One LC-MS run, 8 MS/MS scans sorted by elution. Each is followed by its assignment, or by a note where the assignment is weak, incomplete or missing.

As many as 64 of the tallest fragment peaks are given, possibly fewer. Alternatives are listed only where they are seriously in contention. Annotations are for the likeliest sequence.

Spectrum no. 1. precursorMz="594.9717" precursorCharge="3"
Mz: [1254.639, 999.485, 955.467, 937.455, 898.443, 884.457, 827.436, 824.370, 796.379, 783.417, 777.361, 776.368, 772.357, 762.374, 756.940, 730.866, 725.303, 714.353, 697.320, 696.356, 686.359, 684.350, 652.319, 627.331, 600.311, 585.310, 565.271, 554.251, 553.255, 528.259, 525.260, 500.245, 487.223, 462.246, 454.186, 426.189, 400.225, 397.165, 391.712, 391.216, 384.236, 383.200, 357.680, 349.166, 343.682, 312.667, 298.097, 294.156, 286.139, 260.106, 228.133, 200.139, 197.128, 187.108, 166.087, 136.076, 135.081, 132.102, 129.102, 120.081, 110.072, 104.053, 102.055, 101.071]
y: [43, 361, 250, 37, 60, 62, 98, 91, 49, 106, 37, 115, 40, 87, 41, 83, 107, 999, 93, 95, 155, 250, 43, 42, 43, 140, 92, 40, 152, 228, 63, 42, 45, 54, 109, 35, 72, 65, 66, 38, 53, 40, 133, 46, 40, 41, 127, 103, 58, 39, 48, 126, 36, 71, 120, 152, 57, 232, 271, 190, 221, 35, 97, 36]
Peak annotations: 102.055 -> immonium E | 110.072 -> immonium H | 132.102 -> y1 | 200.139 -> a2 | 228.133 -> b2 | 260.106 -> int C(cam)V | 286.139 -> int LGD | 294.156 -> int GVH | 298.097 -> int HC(cam) | 349.166 -> b6-NH3++ | 357.680 -> b6++ | 384.236 -> b3 | 397.165 -> int VHC(cam) | 454.186 -> int GVHC(cam) | 487.223 -> int RSNE | 500.245 -> b9++ | 528.259 -> y4 | 585.310 -> b5 | 627.331 -> y5 | 684.350 -> y6 | 686.359 -> a6 | 696.356 -> b13++ | 697.320 -> b6-NH3 | 714.353 -> b6 | 776.368 -> b14++ | 783.417 -> y7 | 827.436 -> b7 | 884.457 -> b8 | 898.443 -> y8 | 937.455 -> y9-H2O | 955.467 -> y9 | 999.485 -> b9 | 1254.639 -> b12
Peptide: NLRSNELGDVGVHC(cam)VL picked at isotope +1
Est. probability: 99%
Elemental formula: C74H124N24O25S; Taxon: Homo sapiens

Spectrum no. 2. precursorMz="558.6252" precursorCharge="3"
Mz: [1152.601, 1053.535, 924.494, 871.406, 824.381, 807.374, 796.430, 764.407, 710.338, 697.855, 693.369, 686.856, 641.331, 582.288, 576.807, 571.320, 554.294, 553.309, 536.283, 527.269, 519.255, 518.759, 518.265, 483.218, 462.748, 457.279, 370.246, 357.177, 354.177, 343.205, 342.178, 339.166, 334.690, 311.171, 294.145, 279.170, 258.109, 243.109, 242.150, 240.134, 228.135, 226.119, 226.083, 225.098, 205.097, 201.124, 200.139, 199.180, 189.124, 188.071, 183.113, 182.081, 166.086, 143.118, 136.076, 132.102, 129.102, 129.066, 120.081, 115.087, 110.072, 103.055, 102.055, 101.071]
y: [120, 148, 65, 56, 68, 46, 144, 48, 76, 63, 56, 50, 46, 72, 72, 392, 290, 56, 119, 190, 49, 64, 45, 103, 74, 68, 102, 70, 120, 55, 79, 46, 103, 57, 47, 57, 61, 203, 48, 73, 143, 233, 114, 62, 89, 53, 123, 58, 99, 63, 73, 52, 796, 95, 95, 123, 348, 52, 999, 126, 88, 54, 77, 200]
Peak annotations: 101.071 -> immonium Q | 102.055 -> immonium E | 120.081 -> b2-H2O++ | 166.086 -> y1 | 183.113 -> int LS-H2O | 200.139 -> int VQ-CO | 201.124 -> int LS | 226.119 -> int PQ | 228.135 -> int VQ | 240.134 -> b2-NH3 | 242.150 -> int QL | 243.109 -> int QN | 258.109 -> int QE | 279.170 -> y2 | 334.690 -> b6++ | 339.166 -> int QEV-H2O | 342.178 -> int VQN | 354.177 -> int PQQ | 357.177 -> int QEV | 370.246 -> b3 | 457.279 -> b4 | 462.748 -> b8++ | 483.218 -> int PQQE | 518.265 -> b9-H2O++ | 518.759 -> b9-NH3++ | 527.269 -> b9++ | 553.309 -> b5-H2O | 554.294 -> b5-NH3 | 571.320 -> b5 | 576.807 -> b10++ | 582.288 -> int PQQEV | 697.855 -> b12++ | 796.430 -> b7 | 924.494 -> b8 | 1053.535 -> b9 | 1152.601 -> b10
Peptide: KQLSNPQQEVQNIF picked at isotope +1
Est. probability: 98%
Elemental formula: C73H117N21O24; Taxon: Homo sapiens

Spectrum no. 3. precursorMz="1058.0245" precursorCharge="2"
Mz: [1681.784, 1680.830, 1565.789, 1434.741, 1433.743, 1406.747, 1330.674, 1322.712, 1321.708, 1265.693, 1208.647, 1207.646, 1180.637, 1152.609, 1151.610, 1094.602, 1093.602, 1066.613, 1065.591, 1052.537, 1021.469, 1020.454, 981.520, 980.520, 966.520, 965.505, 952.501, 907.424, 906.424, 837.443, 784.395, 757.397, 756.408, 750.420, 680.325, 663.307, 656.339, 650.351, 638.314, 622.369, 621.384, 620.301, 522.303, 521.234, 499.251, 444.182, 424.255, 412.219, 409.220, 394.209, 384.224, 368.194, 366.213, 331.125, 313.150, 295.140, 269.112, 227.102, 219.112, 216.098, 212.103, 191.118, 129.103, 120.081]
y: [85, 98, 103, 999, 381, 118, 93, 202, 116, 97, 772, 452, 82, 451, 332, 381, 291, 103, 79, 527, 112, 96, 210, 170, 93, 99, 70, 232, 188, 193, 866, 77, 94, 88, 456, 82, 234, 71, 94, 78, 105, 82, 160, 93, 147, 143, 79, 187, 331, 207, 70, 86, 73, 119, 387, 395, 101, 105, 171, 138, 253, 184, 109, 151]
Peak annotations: 120.081 -> immonium F | 191.118 -> a2 | 219.112 -> b2 | 331.125 -> int SQD | 409.220 -> y3 | 522.303 -> y4 | 621.384 -> y5 | 750.420 -> y6 | 837.443 -> y7 | 965.505 -> y8 | 1052.537 -> y9 | 1151.610 -> y10 | 1152.609 -> y10 13C | 1321.708 -> y12 | 1322.712 -> y12 13C | 1565.789 -> y14 | 1680.830 -> y15
Peptide: AFSQDEN(deam)GIVSQSEVIRAY picked at isotope +1
Est. probability: 70%
Could also be: AFSQDENGIVSQSEVIRAY picked at isotope +2 (prob. 20%)
Taxon: Homo sapiens

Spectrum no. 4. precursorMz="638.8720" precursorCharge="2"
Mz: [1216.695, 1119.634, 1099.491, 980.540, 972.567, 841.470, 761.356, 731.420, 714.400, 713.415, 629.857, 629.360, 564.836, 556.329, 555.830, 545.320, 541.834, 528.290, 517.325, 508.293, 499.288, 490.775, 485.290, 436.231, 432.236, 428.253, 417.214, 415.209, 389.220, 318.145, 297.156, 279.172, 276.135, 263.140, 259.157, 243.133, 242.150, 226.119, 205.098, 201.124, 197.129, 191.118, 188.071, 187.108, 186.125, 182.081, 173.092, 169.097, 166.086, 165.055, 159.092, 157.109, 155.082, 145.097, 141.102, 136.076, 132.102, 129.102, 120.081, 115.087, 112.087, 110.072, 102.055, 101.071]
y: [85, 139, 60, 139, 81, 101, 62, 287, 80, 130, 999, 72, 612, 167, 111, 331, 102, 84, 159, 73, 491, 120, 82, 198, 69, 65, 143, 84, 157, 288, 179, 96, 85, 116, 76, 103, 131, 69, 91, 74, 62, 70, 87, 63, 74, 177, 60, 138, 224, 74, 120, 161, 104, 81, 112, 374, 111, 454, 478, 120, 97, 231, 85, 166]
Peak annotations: 101.071 -> immonium Q | 112.087 -> immonium R-NH3 | 120.081 -> immonium F | 166.086 -> y1 | 279.172 -> y2 | 297.156 -> int PAQ | 389.220 -> int FQI | 415.209 -> b3-NH3 | 432.236 -> b3 | 490.775 -> b8-NH3++ | 499.288 -> b8++ | 517.325 -> a4 | 528.290 -> b4-NH3 | 545.320 -> b4 | 555.830 -> b9++ | 556.329 -> b9++ 13C | 629.360 -> precursor-H2O++ | 629.857 -> precursor-NH3++ | 713.415 -> b6 | 714.400 -> y6-NH3 | 731.420 -> y6 | 841.470 -> b7 | 972.567 -> y8 | 980.540 -> b8-NH3 | 1119.634 -> y9
Peptide: RFQIPAQRLF picked at isotope +1
Est. probability: 99%
Elemental formula: C60H94N18O13; Taxon: Homo sapiens

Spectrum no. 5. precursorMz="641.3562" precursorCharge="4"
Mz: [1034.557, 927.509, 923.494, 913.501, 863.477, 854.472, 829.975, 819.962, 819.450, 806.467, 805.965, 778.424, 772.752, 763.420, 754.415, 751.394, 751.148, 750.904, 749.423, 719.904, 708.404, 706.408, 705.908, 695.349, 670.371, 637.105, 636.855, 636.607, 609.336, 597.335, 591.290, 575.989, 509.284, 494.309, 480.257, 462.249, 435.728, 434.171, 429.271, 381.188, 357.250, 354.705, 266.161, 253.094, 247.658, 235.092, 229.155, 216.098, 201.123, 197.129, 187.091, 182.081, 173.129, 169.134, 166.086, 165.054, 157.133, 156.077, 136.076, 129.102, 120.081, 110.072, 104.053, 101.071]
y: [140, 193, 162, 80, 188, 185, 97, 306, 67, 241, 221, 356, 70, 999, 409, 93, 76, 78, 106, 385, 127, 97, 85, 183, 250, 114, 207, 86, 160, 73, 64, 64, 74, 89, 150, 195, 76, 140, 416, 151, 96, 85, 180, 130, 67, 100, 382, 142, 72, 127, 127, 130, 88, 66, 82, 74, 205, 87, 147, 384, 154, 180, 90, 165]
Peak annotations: 101.071 -> immonium Q | 110.072 -> immonium H | 173.129 -> int SI-CO | 201.123 -> int SI | 216.098 -> int SQ | 229.155 -> y2 | 247.658 -> y4++ | 253.094 -> int N(deam)H | 266.161 -> int HK | 354.705 -> y6++ | 357.250 -> y3 | 381.188 -> int N(deam)HK | 462.249 -> y8++ | 480.257 -> int VN(deam)HK | 494.309 -> y4 | 509.284 -> b14+++ | 575.989 -> b16+++ | 597.335 -> b5 | 609.336 -> y5 | 636.607 -> precursor-H2O++++ | 636.855 -> precursor-NH3++++ | 637.105 -> precursor-NH3++++ 13C | 670.371 -> b12++ | 708.404 -> y6 | 719.904 -> b13++ | 754.415 -> b14-H2O++ | 763.420 -> b14++ | 778.424 -> b21+++ | 819.962 -> b15++ | 854.472 -> b16-H2O++ | 863.477 -> b16++ | 923.494 -> y8 | 927.509 -> b17++ | 1034.557 -> b19++
Peptide: TRLPESVERLTGVSISQVN(deam)HKPL picked at isotope +1
Est. probability: 90%
Elemental formula: C111H189N33O36; Taxon: Homo sapiens

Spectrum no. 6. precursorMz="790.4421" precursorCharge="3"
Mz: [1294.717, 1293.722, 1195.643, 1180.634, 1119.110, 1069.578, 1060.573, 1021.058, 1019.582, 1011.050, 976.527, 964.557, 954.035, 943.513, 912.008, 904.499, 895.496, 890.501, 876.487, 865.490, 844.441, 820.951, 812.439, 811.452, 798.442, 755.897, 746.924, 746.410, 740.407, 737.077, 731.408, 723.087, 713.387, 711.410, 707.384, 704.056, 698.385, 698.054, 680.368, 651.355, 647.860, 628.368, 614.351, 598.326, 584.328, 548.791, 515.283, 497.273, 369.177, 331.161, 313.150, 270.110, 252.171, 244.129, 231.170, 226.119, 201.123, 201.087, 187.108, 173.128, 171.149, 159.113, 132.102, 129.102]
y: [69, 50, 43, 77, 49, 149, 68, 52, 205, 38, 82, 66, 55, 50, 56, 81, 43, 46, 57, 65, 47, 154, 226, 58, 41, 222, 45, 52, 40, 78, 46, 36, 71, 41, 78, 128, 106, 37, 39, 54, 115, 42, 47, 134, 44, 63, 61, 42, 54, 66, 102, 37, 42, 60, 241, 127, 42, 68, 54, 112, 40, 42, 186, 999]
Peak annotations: 132.102 -> y1 | 231.170 -> y2 | 313.150 -> b3-H2O | 331.161 -> b3 | 548.791 -> b10++ | 598.326 -> b11++ | 647.860 -> b12++ | 698.385 -> b13++ | 755.897 -> b14++ | 812.439 -> b15++ | 876.487 -> b16++ | 912.008 -> b17++ | 976.527 -> b18++ | 1019.582 -> y19++ | 1060.573 -> b20-H2O++ | 1069.578 -> b20++ | 1119.110 -> b21++ | 1195.643 -> b11 | 1294.717 -> b12
Peptide: SDKPVQDRGLVVTDLKAESVVL picked at isotope +1
Est. probability: 99%
Elemental formula: C103H178N28O35; Taxon: Homo sapiens

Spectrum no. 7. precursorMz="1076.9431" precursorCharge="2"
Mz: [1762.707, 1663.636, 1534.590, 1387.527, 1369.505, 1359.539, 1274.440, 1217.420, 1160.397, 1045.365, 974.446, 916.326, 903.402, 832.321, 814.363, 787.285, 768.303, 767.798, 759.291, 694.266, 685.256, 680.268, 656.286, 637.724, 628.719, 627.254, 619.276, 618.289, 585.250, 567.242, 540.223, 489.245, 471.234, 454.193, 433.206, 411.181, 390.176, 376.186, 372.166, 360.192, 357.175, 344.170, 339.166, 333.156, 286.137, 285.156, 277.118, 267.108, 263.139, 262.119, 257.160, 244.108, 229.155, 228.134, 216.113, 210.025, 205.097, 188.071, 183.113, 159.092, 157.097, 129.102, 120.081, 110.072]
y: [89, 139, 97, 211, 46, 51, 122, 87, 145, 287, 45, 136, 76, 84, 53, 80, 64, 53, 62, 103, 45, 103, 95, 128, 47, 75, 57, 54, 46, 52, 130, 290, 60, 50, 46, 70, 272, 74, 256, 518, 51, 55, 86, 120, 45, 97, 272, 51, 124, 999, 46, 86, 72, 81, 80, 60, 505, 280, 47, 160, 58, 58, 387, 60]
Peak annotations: 110.072 -> immonium H | 120.081 -> immonium F | 129.102 -> int VG-CO | 157.097 -> int VG | 159.092 -> immonium W | 205.097 -> y1 | 228.134 -> int GGL | 244.108 -> y2-H2O | 262.119 -> y2 | 267.108 -> int HE | 277.118 -> int FE | 285.156 -> int VGAG | 286.137 -> int EVG | 333.156 -> y3 | 357.175 -> int EVGA | 372.166 -> y4-H2O | 376.186 -> int FEV | 390.176 -> y4 | 411.181 -> b3 | 433.206 -> int FEVG | 489.245 -> y5 | 540.223 -> b4 | 618.289 -> y6 | 627.254 -> b5 | 628.719 -> b11-H2O++ | 637.724 -> b11++ | 685.256 -> b12-H2O++ | 694.266 -> b12++ | 759.291 -> b13-NH3++ | 767.798 -> b13++ | 768.303 -> b13++ 13C | 787.285 -> b6 | 832.321 -> b14++ | 916.326 -> b7 | 1045.365 -> b8 | 1160.397 -> b9 | 1217.420 -> b10 | 1274.440 -> b11 | 1369.505 -> b12-H2O | 1387.527 -> b12 | 1534.590 -> b13 | 1663.636 -> b14 | 1762.707 -> b15
Peptide: LC(cam)HESC(cam)EEN(deam)GGLFEVGAGW picked at isotope +1
Est. probability: 90%
Elemental formula: C91H130N24O33S2; Taxon: Homo sapiens

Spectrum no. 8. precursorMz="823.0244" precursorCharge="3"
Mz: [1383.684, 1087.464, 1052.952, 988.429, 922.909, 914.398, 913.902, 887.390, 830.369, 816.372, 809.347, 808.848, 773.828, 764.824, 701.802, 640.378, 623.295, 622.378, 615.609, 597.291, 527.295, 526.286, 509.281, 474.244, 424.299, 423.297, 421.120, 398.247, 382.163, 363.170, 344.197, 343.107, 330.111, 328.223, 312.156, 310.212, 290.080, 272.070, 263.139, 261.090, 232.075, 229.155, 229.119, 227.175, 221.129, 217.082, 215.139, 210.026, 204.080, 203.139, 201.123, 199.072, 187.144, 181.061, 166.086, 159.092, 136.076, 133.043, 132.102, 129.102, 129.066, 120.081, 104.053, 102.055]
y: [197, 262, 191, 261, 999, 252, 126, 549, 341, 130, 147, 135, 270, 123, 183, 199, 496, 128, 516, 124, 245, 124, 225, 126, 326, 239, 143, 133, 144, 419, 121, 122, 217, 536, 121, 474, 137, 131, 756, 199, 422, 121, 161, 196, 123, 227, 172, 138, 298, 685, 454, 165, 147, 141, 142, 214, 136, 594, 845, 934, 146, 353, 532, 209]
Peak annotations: 102.055 -> immonium E | 104.053 -> immonium M | 132.102 -> y1 | 133.043 -> immonium C(cam) | 159.092 -> immonium W | 201.123 -> a2 | 203.139 -> y2 | 229.119 -> b2 | 363.170 -> y3 | 421.120 -> int MEC(cam) | 701.802 -> b11++ | 764.824 -> b13-H2O++ | 773.828 -> b13++ | 830.369 -> b14++ | 887.390 -> b15++ | 913.902 -> b16-H2O++ | 914.398 -> b16-NH3++ | 922.909 -> b16++ | 988.429 -> b17++ | 1052.952 -> b18++ | 1087.464 -> b9
Peptide: DIKKPDC(cam)DDWESGLNAMEC(cam)AL
Est. probability: 99%
Elemental formula: C102H159N27O38S3; Taxon: Homo sapiens

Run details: The sample was sourced from Homo sapiens. Recorded for this sample: material: prefrontal cortex, sarkosyl-insoluble filament extract; clinical group: FTLD-TDP type C; extract: sarkosyl-insoluble, chymotrypsin digest; fraction: 3. Protease used: chymotrypsin. Run on Q Exactive Plus, fragmented with HCD.